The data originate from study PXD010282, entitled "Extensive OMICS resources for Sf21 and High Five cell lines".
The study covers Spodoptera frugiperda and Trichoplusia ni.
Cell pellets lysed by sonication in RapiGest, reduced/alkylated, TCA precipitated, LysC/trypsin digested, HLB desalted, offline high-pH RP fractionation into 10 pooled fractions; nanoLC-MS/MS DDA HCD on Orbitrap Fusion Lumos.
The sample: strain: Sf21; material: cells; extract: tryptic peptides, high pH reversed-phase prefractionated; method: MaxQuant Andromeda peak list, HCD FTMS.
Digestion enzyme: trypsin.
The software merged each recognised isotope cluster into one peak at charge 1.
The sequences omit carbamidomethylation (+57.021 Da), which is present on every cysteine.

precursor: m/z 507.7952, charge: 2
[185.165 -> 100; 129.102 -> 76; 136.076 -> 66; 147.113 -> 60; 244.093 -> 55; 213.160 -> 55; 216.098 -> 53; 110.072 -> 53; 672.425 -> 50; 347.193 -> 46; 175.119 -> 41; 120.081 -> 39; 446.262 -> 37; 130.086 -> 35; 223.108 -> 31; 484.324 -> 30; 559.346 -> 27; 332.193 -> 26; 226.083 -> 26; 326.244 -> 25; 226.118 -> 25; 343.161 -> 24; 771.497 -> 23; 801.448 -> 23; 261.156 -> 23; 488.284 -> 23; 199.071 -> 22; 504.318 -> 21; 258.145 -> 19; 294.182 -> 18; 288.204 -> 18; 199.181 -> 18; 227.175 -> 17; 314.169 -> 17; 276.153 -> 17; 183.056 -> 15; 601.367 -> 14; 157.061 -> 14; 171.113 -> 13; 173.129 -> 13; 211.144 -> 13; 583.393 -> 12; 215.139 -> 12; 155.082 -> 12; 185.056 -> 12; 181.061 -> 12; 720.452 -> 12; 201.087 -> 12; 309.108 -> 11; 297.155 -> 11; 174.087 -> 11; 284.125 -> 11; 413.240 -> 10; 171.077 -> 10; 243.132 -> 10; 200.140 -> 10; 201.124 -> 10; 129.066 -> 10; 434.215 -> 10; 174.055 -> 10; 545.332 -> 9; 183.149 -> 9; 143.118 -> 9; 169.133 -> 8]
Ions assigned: 147.113 (y1 +K); 276.153 (y2 +E); 347.193 (y3 +A); 446.262 (y4 +V); 559.346 (y5 +L); 672.425 (y6 +L); 771.497 (y7 +V); 244.093 (b2 +NE); 343.161 (b3 +V); 129.102 (y1-18); 130.086 (y1-17); 258.145 (y2-18); 226.083 (b2-18); 216.098 (a2); 326.244 (int VLL); 413.240 (int LVAE)
Putative IDs: {"NEVLLVAEK": "almost certain, 99%"}
Formula: C45H79N11O15 | Calculated mass: 1013.5757 Da | Mass error: +0.1 ppm